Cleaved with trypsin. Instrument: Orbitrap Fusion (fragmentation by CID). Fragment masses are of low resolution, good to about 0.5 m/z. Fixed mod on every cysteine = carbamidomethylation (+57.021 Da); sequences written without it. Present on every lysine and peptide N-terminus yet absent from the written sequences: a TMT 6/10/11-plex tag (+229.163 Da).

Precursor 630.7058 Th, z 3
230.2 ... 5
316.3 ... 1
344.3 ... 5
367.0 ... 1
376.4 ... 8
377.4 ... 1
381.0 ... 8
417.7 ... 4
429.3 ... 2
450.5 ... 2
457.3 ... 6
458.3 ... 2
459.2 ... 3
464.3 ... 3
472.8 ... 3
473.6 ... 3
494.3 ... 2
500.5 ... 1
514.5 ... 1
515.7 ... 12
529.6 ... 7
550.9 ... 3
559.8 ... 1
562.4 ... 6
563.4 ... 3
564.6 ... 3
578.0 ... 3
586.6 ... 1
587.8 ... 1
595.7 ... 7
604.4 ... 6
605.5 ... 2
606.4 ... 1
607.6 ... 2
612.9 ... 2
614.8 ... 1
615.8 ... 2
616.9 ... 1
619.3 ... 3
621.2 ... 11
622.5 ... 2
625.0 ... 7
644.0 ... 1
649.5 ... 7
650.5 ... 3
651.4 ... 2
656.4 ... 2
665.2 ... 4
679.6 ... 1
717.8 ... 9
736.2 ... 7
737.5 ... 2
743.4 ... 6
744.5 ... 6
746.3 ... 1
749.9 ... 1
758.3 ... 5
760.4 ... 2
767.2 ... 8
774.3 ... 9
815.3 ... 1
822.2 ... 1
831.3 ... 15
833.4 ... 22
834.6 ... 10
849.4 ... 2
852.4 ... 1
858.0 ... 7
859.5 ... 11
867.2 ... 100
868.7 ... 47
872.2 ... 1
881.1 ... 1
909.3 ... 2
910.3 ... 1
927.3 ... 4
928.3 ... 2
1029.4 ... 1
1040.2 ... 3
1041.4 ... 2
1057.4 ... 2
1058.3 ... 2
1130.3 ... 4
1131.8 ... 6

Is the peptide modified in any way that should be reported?
No, nothing to report.

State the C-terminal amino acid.
It is lysine (K).

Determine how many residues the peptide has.
12 residues.

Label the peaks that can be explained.
b1 344.3 | y1 376.4 | y1 M+1 377.4 | b4++ 381.0 | b2 457.3 | b2 M+1 458.3 | b7++ 529.6 | y2 562.4 | y2 M+1 563.4 | b8++ 578.0 | b3 604.4 | b3 M+1 605.5 | b9++ 621.2 | y3 649.5 | y3 M+1 650.5 | y10++ 717.8 | b4-NH3 743.4 | y11++ 774.3 | y5 833.4

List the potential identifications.
NLFRPSLPSSWK (99%)